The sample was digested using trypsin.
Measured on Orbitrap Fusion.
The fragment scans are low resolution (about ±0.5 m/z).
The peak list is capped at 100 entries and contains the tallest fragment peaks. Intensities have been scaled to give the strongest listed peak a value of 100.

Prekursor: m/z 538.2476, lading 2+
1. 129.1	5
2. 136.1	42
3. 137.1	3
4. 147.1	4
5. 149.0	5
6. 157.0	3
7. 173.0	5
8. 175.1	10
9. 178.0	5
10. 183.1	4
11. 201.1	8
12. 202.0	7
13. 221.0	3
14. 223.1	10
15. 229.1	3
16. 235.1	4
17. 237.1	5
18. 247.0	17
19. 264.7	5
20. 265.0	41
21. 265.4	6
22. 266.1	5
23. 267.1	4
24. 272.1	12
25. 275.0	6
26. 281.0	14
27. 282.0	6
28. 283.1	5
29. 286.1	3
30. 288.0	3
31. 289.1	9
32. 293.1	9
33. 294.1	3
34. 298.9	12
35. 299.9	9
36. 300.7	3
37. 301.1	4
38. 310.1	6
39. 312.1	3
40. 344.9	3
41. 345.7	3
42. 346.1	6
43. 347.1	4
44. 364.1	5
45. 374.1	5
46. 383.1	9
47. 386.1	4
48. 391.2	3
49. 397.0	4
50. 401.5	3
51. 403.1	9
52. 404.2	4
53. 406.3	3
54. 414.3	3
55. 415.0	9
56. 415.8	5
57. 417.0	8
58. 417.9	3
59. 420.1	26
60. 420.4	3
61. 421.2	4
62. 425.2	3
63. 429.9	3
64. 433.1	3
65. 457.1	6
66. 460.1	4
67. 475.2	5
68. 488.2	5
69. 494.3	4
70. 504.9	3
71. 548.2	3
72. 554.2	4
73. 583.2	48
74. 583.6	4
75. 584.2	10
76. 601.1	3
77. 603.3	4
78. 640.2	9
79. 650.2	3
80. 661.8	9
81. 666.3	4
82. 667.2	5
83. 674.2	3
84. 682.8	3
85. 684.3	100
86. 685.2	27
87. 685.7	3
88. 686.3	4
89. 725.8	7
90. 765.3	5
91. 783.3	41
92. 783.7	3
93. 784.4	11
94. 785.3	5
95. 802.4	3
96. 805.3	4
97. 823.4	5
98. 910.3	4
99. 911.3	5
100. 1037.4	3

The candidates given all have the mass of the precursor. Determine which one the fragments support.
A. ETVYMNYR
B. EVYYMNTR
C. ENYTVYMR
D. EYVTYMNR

Select D (EYVTYMNR).

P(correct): 99%
Peak annotations: imm Y = 136.1 | y1 = 175.1 | a2 = 265.0 | y2-NH3 = 272.1 | b2-H2O = 275.0 | y2 = 289.1 | b2 = 293.1 | a3 = 364.1 | b3-H2O = 374.1 | y6-H2O(2+) = 383.1 | y3-NH3 = 403.1 | y3 = 420.1 | b4-H2O = 475.2 | y4 = 583.2 | y5-H2O = 666.3 | y5-NH3 = 667.2 | y5 = 684.3 | y5 iso1 = 685.2 | y6 = 783.3